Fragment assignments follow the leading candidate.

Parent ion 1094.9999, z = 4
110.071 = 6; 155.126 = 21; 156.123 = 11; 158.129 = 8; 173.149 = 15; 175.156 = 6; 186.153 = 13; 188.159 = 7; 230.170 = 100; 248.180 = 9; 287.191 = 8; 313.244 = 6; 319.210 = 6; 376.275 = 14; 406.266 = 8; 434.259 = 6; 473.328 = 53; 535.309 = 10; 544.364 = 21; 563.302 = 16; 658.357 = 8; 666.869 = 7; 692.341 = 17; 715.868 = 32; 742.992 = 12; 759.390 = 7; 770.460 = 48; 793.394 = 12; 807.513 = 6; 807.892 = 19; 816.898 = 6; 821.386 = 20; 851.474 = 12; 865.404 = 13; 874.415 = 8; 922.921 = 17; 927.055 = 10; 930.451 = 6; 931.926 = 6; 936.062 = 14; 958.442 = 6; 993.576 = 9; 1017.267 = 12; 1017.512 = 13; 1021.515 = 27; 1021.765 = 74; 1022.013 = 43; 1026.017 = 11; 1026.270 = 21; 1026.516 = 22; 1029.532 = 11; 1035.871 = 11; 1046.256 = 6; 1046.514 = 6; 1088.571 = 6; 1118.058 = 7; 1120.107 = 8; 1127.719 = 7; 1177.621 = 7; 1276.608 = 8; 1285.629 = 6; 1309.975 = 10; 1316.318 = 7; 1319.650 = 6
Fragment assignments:
376.275  y1 +K(tmt)
473.328  y2 +P
544.364  y3 +A
770.460  y5 +PE
1127.719  y6 +K(tmt)
742.992  y7++ +K(tmt)
807.513  y8++ +E
936.062  y10++ +EQ
993.576  y11++ +D
287.191  b1 +(tmt)-G
434.259  b2 +F
563.302  b3 +E
692.341  b4 +E
821.386  b5 +E
958.442  b6 +H
658.357  b7++ +K(tmt)
715.868  b8++ +D
927.055  y10-H2O++
807.892  b10-H3PO4++
865.404  b11-H3PO4++
922.921  b12-H3PO4++
406.266  a2
535.309  a3
793.394  a5
930.451  a6
110.071  Imm-H
230.170  cleaved tag
Top hit: (tmt)-GFEEEHK(tmt)DS(ph)DDDS(ph)S(ph)DDEQEK(tmt)K(tmt)PEAPK(tmt), probability 85%; something unlisted, probability 15%
Calculated monoisotopic mass: 4375.9674 Da | Error: +0.7 ppm | Share of listed intensity explained: 51% | Cleavages seen: 17 of 25 | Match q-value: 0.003 | Neutral mass: 4375.970 Da | Order not shown by the fragments: S9-D15, E17-Q18, P22-E23

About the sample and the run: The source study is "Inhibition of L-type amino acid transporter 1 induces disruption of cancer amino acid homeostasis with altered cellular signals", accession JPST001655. The sample originates from Homo sapiens. Experimental condition: material: biliary tract cancer cells; strain: KKU-100; time: 15 min; extract: Fe(III)-IMAC phosphopeptide enrichment. Proteins were subjected to digestion with trypsin. What were the spectra measured on? Q Exactive.